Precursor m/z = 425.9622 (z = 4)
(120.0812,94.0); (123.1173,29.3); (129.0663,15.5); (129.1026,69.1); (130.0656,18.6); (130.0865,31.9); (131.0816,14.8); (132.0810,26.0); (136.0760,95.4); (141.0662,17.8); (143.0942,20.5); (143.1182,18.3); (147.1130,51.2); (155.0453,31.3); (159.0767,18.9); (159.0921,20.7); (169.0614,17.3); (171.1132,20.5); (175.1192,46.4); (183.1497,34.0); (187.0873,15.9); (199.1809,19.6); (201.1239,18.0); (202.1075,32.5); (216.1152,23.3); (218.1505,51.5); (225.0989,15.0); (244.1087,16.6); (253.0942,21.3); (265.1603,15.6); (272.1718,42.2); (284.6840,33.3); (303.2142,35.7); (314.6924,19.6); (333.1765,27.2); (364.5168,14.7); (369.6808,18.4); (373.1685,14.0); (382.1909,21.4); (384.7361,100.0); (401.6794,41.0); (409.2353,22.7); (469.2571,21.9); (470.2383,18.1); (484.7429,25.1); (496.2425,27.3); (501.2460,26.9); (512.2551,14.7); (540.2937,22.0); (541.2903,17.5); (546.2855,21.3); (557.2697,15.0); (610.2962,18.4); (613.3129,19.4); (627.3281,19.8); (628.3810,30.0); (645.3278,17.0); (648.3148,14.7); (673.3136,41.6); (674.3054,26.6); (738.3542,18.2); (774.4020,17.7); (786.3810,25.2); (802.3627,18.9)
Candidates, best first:
  LMHYAGLLGAGM[Oxidation]HDAK	secure, 99%
Modified residues: oxidation on M12 | Formula: C74H117N21O21S2 | Error: +1.3 ppm | Share of listed intensity explained: 30% | Precursor neutral mass: 1699.820 Da
Interpreted peaks: y1-18 = 129.1026; y1-17 = 130.0865; Y immonium = 136.0760; y1 = 147.1130; y2-17 = 201.1239; y2 = 218.1505; y3 = 333.1765; y8-64^2 = 369.6808; y7^2 = 373.1685; b3 = 382.1909; y8^2 = 401.6794; y4 = 470.2383; y6-64 = 610.2962; b6 = 673.3136; y8-64 = 738.3542

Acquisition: Organism: Ectocarpus siliculosus. Sample conditions: strain: Ec32; material: histones from isolated nuclei; extract: acid-extracted histones, SDS-PAGE gel band, protease digest. Protein digestion was performed with trypsin. Acquisition details: instrument Q Exactive HF-X, fragmentation HCD.